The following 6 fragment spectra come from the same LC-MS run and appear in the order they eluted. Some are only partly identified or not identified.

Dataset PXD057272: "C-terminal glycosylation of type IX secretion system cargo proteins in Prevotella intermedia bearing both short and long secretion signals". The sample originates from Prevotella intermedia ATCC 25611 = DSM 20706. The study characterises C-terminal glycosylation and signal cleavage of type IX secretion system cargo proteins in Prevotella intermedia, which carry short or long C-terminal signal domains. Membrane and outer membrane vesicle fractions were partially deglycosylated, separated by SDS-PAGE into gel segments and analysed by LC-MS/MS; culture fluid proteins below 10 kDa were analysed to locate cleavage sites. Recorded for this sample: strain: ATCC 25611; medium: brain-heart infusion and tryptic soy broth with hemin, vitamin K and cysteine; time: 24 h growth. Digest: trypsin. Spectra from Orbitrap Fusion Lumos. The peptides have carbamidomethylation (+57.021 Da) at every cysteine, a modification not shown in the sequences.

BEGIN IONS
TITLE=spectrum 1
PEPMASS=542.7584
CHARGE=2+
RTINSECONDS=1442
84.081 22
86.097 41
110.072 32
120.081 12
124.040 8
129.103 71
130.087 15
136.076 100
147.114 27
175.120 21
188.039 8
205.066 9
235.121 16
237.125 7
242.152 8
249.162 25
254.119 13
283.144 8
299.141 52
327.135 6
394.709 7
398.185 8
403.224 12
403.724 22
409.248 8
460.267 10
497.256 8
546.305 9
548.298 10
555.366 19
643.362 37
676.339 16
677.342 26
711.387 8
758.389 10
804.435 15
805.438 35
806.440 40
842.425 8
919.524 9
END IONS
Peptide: not identified

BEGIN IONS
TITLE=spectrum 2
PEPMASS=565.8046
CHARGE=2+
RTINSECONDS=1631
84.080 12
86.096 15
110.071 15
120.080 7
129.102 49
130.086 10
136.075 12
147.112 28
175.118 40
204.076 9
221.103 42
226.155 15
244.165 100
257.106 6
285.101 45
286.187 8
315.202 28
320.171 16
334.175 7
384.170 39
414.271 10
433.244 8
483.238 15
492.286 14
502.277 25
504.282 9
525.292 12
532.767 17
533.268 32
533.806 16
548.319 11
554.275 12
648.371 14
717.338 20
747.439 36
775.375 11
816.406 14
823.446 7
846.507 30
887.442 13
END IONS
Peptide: unknown

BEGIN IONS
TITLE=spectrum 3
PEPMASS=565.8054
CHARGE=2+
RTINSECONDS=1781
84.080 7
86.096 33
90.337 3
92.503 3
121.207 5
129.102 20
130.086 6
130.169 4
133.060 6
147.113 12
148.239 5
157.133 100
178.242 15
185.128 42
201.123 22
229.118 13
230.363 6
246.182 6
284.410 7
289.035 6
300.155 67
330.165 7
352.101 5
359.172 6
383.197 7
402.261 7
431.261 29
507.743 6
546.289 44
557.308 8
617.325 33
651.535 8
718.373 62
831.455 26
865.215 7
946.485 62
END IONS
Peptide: AIDITAN(+0.98)GQVK
Confidence: 0.99
PTMs: deamidation on N7 | Calculated monoisotopic mass: 1129.5979 Da | Intensity explained: 84% | Bond coverage: 8 of 10 | Order not fixed by the main ion series: A1-I2, G8-Q9
Peak annotations:
Imm-K-NH3: 84.080
Imm-L/I: 86.096
y1-H2O: 129.102
y1-NH3: 130.086
y1: 147.113
a2: 157.133
b2: 185.128
internal ID-CO: 201.123
internal ID: 229.118
y2: 246.182
b3: 300.155
internal DIT: 330.165
y4: 431.261
y5: 546.289
y6: 617.325
y7: 718.373
y8: 831.455
y9: 946.485

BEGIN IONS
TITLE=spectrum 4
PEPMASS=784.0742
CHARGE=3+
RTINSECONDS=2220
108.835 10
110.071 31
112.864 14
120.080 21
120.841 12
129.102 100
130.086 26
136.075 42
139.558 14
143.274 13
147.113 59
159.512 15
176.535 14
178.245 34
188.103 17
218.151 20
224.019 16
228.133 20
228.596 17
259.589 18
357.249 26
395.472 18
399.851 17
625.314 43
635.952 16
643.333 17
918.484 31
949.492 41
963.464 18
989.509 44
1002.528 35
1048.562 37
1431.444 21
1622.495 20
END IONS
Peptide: unidentified

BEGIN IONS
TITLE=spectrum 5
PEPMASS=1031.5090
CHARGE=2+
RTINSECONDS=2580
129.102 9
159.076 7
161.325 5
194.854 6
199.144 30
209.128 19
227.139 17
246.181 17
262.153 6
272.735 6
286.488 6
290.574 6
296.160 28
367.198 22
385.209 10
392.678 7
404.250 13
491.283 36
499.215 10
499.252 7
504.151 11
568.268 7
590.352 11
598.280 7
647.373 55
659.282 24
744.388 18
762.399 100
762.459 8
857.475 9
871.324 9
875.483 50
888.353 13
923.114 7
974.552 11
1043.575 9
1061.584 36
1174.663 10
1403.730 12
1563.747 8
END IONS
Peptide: (+26.02)-VTSANCNDLSVIDGVSGTVK
Confidence: 0.85
PTMs: an acetaldehyde adduct on the N-terminus | Calculated monoisotopic mass: 2061.0048 Da | Intensity explained: 87% | Bond coverage: 14 of 19 | Order not fixed by the main ion series: V1-T2, S3-A4, N7-D8, G17-T18, V19-K20
Peak annotations:
y1-H2O: 129.102
internal SA: 159.076
a2: 199.144
b2-H2O: 209.128
b2: 227.139
y2: 246.181
b3-H2O: 296.160
b4-H2O: 367.198
b4: 385.209
y4: 404.250
y5: 491.283
b5: 499.252
internal NCND: 504.151
y6: 590.352
y7: 647.373
b6: 659.282
y8-H2O: 744.388
y8: 762.399
y9-H2O: 857.475
b8-NH3: 871.324
y9: 875.483
b8: 888.353
y10: 974.552
y11-H2O: 1043.575
y11: 1061.584
y12: 1174.663
y14: 1403.730

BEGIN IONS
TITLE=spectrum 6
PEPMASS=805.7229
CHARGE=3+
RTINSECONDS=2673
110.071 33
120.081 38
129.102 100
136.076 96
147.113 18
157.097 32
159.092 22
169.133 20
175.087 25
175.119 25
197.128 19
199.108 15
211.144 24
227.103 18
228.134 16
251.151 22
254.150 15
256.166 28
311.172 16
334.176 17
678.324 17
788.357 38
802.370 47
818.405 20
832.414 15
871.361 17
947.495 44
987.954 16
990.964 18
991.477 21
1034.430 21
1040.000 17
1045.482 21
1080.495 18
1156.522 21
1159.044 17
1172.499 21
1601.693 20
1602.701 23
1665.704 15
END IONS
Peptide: VGVAGGPVIDWKW(+15.99)YEAM(+15.99)YGER
Confidence: 0.20
Alternative assignments: VGVAGGPVIDW(+15.99)KWYEAM(+15.99)YGER, 0.20
Peak annotations, assuming the first:
a2: 129.102
Imm-Y: 136.076
b2: 157.097
Imm-W: 159.092
y1: 175.119
internal GVA: 228.134
internal GPV: 254.150
b3: 256.166
internal GGPV: 311.172
y6-CH4SO: 678.324
y7: 871.361
y15^2: 987.954
y8: 1034.430
y18^2: 1080.495
y9-CH4SO: 1172.499
y12-CH4SO: 1601.693
y12-CH4SO+i: 1602.701
y12: 1665.704